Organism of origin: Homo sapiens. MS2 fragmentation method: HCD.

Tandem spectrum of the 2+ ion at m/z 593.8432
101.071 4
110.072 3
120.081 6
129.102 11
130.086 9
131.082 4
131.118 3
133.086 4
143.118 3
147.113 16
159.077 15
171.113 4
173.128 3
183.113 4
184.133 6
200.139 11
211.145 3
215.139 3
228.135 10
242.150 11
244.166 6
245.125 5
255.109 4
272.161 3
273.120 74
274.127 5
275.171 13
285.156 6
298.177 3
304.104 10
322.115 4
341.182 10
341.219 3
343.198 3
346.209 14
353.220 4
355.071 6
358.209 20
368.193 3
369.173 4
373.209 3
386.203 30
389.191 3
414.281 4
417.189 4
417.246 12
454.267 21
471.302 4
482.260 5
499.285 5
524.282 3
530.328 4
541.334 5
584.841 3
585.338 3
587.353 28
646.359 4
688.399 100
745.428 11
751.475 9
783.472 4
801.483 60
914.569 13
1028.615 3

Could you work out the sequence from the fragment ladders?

A precursor at m/z 593.8432 with charge 2+ means a neutral mass of 1185.672 Da.

y series, read from the C-terminus, beginning at water plus a proton (19.018):
y1 147.113: +128.095 = K
y 275.171: +128.058 = a gap that fits Q, or A + G (order open)
y 346.209: +71.038 = A
y 417.246: +71.037 = A
y 530.328: +113.082 = L/I
y 587.353: +57.025 = G
y 688.399: +101.046 = T
y 801.483: +113.084 = L/I
y 914.569: +113.086 = L/I
y 1028.615: +114.046 = N
Gap from the last y ion to MH+: 158.06 = a gap that fits A + S, or G + T (order open)

In the b series, reading runs from the N-terminus and begins at a proton (1.007):
b2 159.077: +158.070 = a gap that fits A + S, or G + T (order open)
b3 273.120: +114.043 = N
b4 386.203: +113.083 = L/I
b5 499.285: +113.082 = L/I

These steps get as far as (158.070 Da)NLLTGLAA(128.058 Da)K, leaving the gaps open. Leu and Ile weigh the same, so both are written L.

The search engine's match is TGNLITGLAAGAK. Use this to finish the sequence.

- TG: calculated 158.069, observed 158.070
- GA: calculated 128.059, observed 128.058
Peptide mass: 1185.672 Da (calculated).

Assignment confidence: confident
Assigned peaks: 147.113 = y1; 275.171 = y3; 346.209 = y4; 417.246 = y5; 530.328 = y6; 587.353 = y7; 688.399 = y8; 801.483 = y9; 914.569 = y10; 1028.615 = y11; 159.077 = b2; 273.120 = b3; 386.203 = b4; 499.285 = b5; 129.102 = y1-H2O; 130.086 = y1-NH3; 200.139 = y2-H2O; 783.472 = y9-H2O; 255.109 = b3-H2O; 368.193 = b4-H2O; 369.173 = b4-NH3; 482.260 = b5-NH3; 131.082 = a2; 245.125 = a3; 358.209 = a4; 584.841 = precursor-H2O++; 143.118 = GL-CO internal; 171.113 = GL internal; 215.139 = IT internal; 228.135 = NL internal; 242.150 = GLA internal; 272.161 = ITG internal; 285.156 = GNL internal; 341.219 = NLI internal; 343.198 = TGLA internal; 585.338 = precursor-H2O++ isotope